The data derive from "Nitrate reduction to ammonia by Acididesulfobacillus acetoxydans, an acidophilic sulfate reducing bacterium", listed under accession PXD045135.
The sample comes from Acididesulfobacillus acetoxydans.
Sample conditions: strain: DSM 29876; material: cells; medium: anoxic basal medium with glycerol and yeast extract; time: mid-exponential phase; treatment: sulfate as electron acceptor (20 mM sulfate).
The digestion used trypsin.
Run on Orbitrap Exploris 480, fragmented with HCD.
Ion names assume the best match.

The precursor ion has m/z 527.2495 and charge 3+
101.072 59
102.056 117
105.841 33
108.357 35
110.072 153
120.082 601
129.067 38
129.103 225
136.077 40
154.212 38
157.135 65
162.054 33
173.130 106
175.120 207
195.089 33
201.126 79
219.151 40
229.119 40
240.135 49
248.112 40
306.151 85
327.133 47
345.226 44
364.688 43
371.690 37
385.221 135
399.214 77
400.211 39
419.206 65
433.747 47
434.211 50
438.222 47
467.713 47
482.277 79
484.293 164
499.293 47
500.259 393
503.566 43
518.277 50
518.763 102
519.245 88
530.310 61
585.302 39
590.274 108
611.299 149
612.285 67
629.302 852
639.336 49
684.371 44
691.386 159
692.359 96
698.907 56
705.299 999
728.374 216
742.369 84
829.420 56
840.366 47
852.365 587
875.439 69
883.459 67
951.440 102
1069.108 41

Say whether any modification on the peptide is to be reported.
None.

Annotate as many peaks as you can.
175.120  y1
399.214  y3
500.259  y4
629.302  y5
728.374  y6
364.688  y6++
875.439  y7
438.222  y7++
419.206  b3
590.274  b5
705.299  b6
852.365  b7
951.440  b8
611.299  y5-H2O
612.285  y5-NH3
306.151  y5-H2O++
467.713  b8-NH3++
201.126  internal VE-CO
229.119  internal VE
102.056  Imm-E
110.072  Imm-H
120.082  Imm-F

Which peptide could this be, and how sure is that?
RFDNGDFVETSHR
Conf.: 99%

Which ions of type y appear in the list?
y1, y3, y4, y5, y6 and y7.

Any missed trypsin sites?
1 altogether: after R1.